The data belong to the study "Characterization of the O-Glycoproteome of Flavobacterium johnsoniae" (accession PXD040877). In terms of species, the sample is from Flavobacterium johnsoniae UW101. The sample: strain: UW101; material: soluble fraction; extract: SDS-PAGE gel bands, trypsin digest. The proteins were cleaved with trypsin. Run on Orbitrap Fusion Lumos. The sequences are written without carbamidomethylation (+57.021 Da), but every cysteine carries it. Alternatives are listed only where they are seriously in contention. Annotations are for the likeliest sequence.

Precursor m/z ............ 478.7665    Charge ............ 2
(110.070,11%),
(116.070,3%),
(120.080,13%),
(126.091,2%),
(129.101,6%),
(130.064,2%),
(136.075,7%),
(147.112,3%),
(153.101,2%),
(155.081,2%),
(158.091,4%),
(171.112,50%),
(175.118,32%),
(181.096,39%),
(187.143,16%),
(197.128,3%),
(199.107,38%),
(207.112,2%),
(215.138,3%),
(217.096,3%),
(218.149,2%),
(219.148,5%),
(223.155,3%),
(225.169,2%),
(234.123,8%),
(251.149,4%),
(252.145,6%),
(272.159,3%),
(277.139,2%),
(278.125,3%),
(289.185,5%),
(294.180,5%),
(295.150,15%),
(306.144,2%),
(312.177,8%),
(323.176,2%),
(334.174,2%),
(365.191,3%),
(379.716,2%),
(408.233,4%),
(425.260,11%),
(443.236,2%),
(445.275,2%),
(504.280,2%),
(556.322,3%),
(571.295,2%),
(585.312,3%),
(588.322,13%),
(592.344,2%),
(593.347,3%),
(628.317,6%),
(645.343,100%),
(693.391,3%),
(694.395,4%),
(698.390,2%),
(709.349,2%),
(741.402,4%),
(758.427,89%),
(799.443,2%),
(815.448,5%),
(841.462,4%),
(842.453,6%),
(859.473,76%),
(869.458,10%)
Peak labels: 110.070 = immonium H, 136.075 = immonium Y, 158.091 = y1-NH3, 171.112 = a2, 175.118 = y1, 181.096 = b2-H2O, 187.143 = int TI-CO, 197.128 = int TI-H2O, 199.107 = b2, 215.138 = int TI, 223.155 = int IH-CO, 251.149 = int IH, 272.159 = int TIG, 294.180 = b3-H2O, 295.150 = y2-NH3, 312.177 = y2, 323.176 = y5^2, 334.174 = int IGY, 379.716 = y6^2, 408.233 = y3-NH3, 425.260 = y3, 571.295 = y4-NH3, 588.322 = y4, 628.317 = y5-NH3, 645.343 = y5, 741.402 = y6-NH3, 758.427 = y6, 841.462 = y7-H2O, 842.453 = y7-NH3, 859.473 = y7
Candidate: PTIGYIHR (very high, 99%)
Formula: C44H69N13O11 | Theoretical neutral mass: 955.5240 Da | Error: -5.7 ppm | Matched intensity: 82% | Backbone bonds with an ion: 7 of 7 | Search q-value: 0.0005 | Organism: Flavobacterium johnsoniae